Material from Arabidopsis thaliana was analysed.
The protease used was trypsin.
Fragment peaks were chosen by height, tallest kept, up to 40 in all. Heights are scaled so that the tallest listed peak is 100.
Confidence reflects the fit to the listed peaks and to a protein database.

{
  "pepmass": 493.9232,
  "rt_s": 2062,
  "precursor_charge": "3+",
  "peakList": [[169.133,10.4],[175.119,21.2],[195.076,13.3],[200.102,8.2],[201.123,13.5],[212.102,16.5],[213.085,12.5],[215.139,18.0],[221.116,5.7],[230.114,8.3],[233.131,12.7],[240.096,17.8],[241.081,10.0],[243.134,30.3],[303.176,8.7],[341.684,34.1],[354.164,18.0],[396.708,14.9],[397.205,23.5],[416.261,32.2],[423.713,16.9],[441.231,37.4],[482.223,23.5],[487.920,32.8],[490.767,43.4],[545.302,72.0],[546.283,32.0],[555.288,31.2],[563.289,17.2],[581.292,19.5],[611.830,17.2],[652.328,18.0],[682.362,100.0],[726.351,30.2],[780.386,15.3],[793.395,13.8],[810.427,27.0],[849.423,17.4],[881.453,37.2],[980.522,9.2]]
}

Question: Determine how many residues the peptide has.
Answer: It has 12 residues.

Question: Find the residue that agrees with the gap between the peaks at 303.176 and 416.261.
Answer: The residue mass of leucine or isoleucine (L/I) is 113.084, which matches the gap of 113.085.

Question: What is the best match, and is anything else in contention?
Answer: QELEVAQHELQR (prob. 99%)

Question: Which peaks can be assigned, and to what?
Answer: 682.362 is y5+ | 545.302 is y4+ | 490.767 is y8++ | 441.231 is y7++ | 881.453 is y7+ | 341.684 is y5++ | 487.920 is precursor-H2O+++ | 416.261 is y3+ | 546.283 is y9-H2O++ | 555.288 is y9++ | 243.134 is internal-EL | 810.427 is y6+ | 397.205 is y6-NH3++ | 482.223 is b4-H2O+ | 175.119 is y1+ | 581.292 is b5-H2O+ | 215.139 is internal-EL-CO | 354.164 is b3-NH3+ | 652.328 is b6-H2O+ | 240.096 is b2-H2O+ | 611.830 is y10++ | 780.386 is b7-H2O+ | 396.708 is y6-H2O++ | 793.395 is y6-NH3+ | 241.081 is b2-NH3+ | 980.522 is y8+ | 303.176 is y2+ | 230.114 is a2+ | 200.102 is internal-AQ

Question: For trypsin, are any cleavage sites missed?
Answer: No site was missed.

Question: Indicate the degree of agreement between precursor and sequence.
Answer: By calculation the m/z is 493.9232, which means an error of 0.0 ppm.